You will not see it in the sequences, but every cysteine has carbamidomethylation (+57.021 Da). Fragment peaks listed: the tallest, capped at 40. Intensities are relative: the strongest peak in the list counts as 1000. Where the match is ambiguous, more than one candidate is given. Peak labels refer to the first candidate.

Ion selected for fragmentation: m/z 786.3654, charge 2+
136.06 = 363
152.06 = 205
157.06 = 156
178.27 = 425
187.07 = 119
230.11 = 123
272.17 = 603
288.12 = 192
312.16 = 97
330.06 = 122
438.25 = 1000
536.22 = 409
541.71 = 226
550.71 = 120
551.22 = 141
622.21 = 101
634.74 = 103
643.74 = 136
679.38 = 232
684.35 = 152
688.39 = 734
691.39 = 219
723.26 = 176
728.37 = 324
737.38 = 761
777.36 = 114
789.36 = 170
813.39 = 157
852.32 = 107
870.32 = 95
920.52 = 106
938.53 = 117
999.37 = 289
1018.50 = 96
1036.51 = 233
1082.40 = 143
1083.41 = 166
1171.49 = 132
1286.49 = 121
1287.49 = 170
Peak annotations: -
Candidates: not identified

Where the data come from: Species in the dataset: Saccharomyces cerevisiae and Homo sapiens. Recorded for this sample: extract: phosphopeptides (Fe(III)-IMAC enrichment). The mass spectrometer used for acquisition was Orbitrap Fusion Lumos.